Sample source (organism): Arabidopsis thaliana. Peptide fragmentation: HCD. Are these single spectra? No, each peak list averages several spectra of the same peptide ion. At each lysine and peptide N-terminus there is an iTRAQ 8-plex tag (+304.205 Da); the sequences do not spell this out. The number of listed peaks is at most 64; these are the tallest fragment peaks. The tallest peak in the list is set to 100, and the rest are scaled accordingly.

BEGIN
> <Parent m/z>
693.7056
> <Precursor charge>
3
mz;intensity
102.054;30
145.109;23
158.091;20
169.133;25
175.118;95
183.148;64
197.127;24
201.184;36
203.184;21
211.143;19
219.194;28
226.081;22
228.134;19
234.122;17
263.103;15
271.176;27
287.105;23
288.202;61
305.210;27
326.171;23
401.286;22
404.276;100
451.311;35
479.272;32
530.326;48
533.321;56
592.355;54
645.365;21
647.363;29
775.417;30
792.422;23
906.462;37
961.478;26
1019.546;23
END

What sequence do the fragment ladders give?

Since the precursor at m/z 693.7056 has charge 3+, its neutral mass is 2078.095 Da.

y series (read from the C-terminus; start 19.018, water plus a proton):
y1 175.118: +156.100 = R
y2 288.202: +113.084 = L/I
y3 401.286: +113.084 = L/I
y4 530.326: +129.040 = E
y6 792.422: +262.096 = tentatively D + F, or M + M, order unknown
y7 906.462: +114.040 = N
y8 1019.546: +113.084 = L/I
MH+ exceeds the last y ion by 1059.56, corresponding to a stretch of undetermined residues

Take a proton (1.007) as the start and read the b series from the N-terminus:
b1 404.276: +403.269 = V with the terminal +304.21
b2 533.321: +129.045 = E
b3 647.363: +114.042 = N
b4 775.417: +128.054 = Q
b(n) 961.478: +186.061 = tentatively W, or A + D, or E + G, order unknown

The complement of y 1019.546 lies 99.09 from b 961.478: V

From these steps alone: VENQ[186.061]VLN[262.096]ELLR. Each L may be isoleucine.

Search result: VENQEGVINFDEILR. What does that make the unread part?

EG accounts for the 186.061 gap (calc. 186.064).
FD accounts for the 262.096 gap (calc. 262.095).
Its calculated mass is 2078.095 Da, and the precursor gives 2078.095.

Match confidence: 99%
Peak assignments:
- Imm-E, 102.054
- y1-NH3+, 158.091
- y1+, 175.118
- int. IN, 228.134
- int. FD, 263.103
- y2-NH3+, 271.176
- y2+, 288.202
- cleaved tag, 305.210
- y3+, 401.286
- b1+, 404.276
- y4+, 530.326
- b2+, 533.321
- b3+, 647.363
- b4+, 775.417
- y6+, 792.422
- y7+, 906.462
- b6+, 961.478
- y8+, 1019.546